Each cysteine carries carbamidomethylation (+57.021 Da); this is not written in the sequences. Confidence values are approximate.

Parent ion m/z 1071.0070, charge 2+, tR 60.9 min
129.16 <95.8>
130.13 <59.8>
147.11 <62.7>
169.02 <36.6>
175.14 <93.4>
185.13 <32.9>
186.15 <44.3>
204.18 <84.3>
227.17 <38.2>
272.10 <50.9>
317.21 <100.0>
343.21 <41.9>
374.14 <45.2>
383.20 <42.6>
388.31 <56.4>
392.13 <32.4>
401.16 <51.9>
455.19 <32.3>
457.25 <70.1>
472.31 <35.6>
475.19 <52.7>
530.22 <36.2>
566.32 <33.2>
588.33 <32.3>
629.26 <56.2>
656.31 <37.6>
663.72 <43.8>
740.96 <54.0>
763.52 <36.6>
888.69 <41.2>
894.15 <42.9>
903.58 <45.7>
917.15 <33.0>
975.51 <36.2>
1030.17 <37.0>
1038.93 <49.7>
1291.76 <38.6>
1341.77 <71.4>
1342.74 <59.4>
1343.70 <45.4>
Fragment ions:
m/z 147.11: y1 +K
m/z 204.18: y2 +G
m/z 317.21: y3 +L
m/z 388.31: y4 +A
m/z 763.52: y7 +FDL
m/z 1291.76: y12
m/z 392.13: b3 +EDM(+15.99)
m/z 129.16: y1-H2O
m/z 186.15: y2-H2O
m/z 227.17: b2-H2O
m/z 374.14: b3-H2O
m/z 475.19: b4-H2O
m/z 588.33: b5-H2O
Likeliest peptide: EDM(+15.99)TLDESQNAKFDLALGK (0.90)
Elemental formula: C90H145N23O35S
Error: +0.0 ppm
Intensity explained: 36%
Cleavages seen: 7 of 18
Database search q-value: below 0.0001
Protein match: Methoxy mycolic acid synthase 1 (MSMEG_0913, A0QQX8)
Organism: Mycolicibacterium smegmatis
Measured neutral mass: 2139.999 Da

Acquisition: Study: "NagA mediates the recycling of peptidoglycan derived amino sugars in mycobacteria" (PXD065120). Taxon: Mycolicibacterium smegmatis. Proteins were subjected to digestion with trypsin. The data come from Orbitrap Fusion. MS2 resolution: low (0.5 m/z tolerance).